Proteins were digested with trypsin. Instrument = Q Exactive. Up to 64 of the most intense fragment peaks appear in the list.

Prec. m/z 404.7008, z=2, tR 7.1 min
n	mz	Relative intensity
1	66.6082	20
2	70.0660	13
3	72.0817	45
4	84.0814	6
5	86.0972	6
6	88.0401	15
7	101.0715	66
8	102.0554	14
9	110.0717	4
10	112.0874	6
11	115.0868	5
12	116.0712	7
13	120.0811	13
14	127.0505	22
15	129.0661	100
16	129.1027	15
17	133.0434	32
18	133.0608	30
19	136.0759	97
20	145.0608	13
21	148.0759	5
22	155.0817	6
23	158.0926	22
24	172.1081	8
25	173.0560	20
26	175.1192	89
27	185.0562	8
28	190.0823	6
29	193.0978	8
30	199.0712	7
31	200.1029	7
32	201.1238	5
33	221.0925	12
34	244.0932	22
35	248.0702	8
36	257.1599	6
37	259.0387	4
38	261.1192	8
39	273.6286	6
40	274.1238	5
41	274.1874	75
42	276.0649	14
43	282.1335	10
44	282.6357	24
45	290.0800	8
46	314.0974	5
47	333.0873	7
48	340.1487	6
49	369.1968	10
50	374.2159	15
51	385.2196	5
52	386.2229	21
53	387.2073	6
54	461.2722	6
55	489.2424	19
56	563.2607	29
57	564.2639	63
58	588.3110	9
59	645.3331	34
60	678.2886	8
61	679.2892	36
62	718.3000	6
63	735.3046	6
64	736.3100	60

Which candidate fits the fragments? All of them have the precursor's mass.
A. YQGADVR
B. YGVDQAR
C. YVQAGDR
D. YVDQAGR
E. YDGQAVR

B - YGVDQAR. Compare the matched b and y ions: 3 for A, 6 for B, 2 for C, 2 for D and 3 for E.

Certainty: 99%
Peak labels:
72.0817 → imm. V
88.0401 → imm. D
101.0715 → imm. Q
112.0874 → imm. R-NH3
136.0759 → imm. Y
158.0926 → y1-NH3
175.1192 → y1
193.0978 → a2
221.0925 → b2
374.2159 → y3
489.2424 → y4
588.3110 → y5
645.3331 → y6